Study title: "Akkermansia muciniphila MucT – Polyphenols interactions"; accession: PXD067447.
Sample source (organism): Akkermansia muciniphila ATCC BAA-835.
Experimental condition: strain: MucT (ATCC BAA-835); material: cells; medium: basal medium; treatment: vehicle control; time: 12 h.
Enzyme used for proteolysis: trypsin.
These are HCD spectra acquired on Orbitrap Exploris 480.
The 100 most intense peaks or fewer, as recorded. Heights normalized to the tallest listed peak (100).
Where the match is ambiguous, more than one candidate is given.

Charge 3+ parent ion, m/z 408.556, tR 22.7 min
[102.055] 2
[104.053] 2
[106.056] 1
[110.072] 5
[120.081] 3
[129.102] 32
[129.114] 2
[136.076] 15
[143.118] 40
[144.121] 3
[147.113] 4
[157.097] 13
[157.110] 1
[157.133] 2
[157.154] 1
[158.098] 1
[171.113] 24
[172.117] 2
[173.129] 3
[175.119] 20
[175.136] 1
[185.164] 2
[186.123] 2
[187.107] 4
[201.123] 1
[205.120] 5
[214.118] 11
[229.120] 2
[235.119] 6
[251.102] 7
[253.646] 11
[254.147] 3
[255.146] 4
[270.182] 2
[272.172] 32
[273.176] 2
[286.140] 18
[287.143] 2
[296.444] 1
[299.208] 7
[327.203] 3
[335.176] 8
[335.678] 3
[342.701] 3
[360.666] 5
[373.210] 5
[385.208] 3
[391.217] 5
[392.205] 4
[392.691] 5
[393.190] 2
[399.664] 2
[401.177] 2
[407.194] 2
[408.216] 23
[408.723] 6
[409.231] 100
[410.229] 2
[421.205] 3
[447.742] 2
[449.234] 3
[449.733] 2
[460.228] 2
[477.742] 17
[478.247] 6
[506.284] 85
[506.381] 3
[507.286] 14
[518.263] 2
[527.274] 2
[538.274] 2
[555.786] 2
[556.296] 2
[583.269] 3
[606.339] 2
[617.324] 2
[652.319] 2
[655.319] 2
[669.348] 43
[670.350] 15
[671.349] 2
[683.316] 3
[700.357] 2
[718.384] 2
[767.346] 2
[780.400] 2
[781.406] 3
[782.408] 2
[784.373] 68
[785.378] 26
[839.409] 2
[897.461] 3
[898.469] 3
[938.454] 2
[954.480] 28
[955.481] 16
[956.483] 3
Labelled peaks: y(1) +R 175.12 | y(2) +P 272.17 | y(3)^2+ +H 205.12 | y(4) +P 506.28 | y(4)^2+ 253.65 | y(5) +Y 669.35 | y(5)^2+ 335.18 | y(6) +D 784.37 | y(6)^2+ 392.69 | y(7) +I 897.46 | y(7)^2+ 449.23 | y(8) +G 954.48 | y(8)^2+ 477.74 | y(9)^2+ +V 527.27 | y(10)^2+ +G 555.79 | b(2) +LG 171.11 | b(3) +V 270.18 | b(4) +G 327.20 | b(7) +IDY 718.38 | y(1)-H2O 157.11 | y(2)-NH3 255.15 | y(3)-H2O 391.22 | y(3)-NH3 392.21 | y(5)-NH3 652.32 | y(6)-NH3 767.35 | b(7)-H2O 700.36 | a(2) 143.12 | a(4) 299.21 | int GV-CO 129.10 | int GV 157.10 | int ID-CO 201.12 | int GVG 214.12 | int ID 229.12 | int PH 235.12 | int GID 286.14 | int VGID 385.21 | imm(H) 110.07 | imm(R) 129.11 | imm(Y) 136.08 | a(2) M+1 144.12 | b(2) M+1 172.12 | y(4)^2+ M+1 254.15 | y(2) M+1 273.18 | int GID M+1 287.14 | y(5)^2+ M+1 335.68 | y(6)^2+ M+1 393.19 | y(7)^2+ M+1 449.73 | y(8)^2+ M+1 478.25 | y(4) M+1 507.29 | y(5) M+1 670.35 | y(5) M+2 671.35 | y(6) M+1 785.38 | y(7) M+1 898.47 | y(8) M+1 955.48 | y(8) M+2 956.48
Proposed sequence: LGVGIDYPHPR, very strong, 99%
Mods: none | Backbone bonds with an ion: 10 of 10 | Protein match: Type III pantothenate kinase (coaX, B2UQS1) | Precursor neutral mass: 1222.646 Da | Order not fixed by the main ion series: none